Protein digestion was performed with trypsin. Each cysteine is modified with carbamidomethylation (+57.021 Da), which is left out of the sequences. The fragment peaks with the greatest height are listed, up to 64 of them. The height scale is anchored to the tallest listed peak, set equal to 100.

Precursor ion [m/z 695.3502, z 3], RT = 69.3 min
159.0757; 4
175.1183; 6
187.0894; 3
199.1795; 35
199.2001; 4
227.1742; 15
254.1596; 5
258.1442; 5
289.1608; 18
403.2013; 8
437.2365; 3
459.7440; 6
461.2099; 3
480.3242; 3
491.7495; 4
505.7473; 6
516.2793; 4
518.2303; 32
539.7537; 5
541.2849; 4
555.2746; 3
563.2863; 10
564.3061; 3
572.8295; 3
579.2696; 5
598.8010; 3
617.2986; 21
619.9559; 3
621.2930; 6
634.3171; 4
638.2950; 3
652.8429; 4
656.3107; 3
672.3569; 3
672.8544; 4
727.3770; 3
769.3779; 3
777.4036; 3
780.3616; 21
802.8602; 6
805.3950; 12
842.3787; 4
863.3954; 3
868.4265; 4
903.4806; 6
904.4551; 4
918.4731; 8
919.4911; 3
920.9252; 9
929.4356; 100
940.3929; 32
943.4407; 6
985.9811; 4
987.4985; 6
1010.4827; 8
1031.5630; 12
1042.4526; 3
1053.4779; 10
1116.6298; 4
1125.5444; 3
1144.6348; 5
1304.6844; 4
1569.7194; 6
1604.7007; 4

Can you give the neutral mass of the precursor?
With 1.00728 as the proton mass, (m/z − 1.00728) × 3 = 2083.029 Da.

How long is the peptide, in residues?
The peptide has 18 residues.

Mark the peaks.
175.12: y1 +R | 289.16: y2 +N | 461.21: y4 +GD | 518.23: y5 +G | 617.30: y6 +V | 780.36: y7 +Y | 940.39: y8 +C | 1053.48: y9 +L | 1604.70: y14 | 802.86: y14^2 | 929.44: y16^2 +PR | 619.96: y16^3 | 985.98: y17^2 +L | 227.17: b2 +IL | 480.32: b4 +PR | 1031.56: b9 | 516.28: b9^2 | 1144.63: b10 +L | 572.83: b10^2 | 1304.68: b11 +C | 652.84: b11^2 | 920.93: y16-17^2 | 564.31: b10-17^2 | 199.18: a2 | 254.16: internal-PR

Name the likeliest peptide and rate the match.
ILPRPPDNQLCYVGGDNR
P(correct): 0.99
Not ruled out: none found